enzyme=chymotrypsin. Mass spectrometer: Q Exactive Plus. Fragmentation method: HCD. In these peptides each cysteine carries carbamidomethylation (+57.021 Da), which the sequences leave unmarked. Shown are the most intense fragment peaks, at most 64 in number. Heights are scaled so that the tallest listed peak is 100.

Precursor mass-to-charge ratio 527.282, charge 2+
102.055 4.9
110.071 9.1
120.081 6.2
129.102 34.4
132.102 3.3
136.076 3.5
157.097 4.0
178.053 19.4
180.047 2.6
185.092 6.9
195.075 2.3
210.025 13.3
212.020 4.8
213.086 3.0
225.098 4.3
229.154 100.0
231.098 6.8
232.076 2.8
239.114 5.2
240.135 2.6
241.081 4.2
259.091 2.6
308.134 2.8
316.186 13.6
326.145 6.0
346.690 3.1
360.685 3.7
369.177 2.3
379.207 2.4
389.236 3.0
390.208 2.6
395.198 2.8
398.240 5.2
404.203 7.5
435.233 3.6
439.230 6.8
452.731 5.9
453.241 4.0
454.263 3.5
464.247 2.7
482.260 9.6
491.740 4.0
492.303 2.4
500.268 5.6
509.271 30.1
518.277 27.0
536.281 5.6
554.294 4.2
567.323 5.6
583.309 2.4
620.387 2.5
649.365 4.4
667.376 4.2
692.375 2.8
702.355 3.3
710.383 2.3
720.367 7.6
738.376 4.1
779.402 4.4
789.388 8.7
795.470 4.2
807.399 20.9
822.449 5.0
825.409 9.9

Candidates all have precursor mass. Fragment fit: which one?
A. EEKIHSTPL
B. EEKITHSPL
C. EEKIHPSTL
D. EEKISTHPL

Chosen: B (EEKITHSPL). Looking at matched b and y ions, we get 9 for A, 12 for B, 7 for C and 9 for D.

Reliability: 99%
Ions assigned:
- 229.15: y2
- 518.28: prec-H2O++
- 807.40: b7-H2O
- 316.19: y3
- 825.41: b7
- 482.26: b4-H2O
- 110.07: immonium H
- 720.37: b6-H2O
- 404.20: b7-H2O++
- 185.09: SP internal
- 231.10: a2
- 439.23: ITHS internal
- 326.15: THS internal
- 452.73: b8-H2O++
- 500.27: b4
- 536.28: y5-H2O
- 398.24: y7++
- 239.11: TH internal
- 102.06: a1
- 649.37: y6-H2O
- 225.10: HS internal
- 795.47: y7
- 667.38: y6
- 554.29: y5
- 241.08: b2-H2O
- 738.38: b6
- 157.10: SP-CO internal
- 453.24: y4
- 360.69: b6-H2O++
- 435.23: y4-H2O
- 132.10: y1
- 389.24: y7-H2O++
- 308.13: THS-H2O internal
- 259.09: b2
- 583.31: b5-H2O
- 369.18: b3-H2O
- 710.38: a6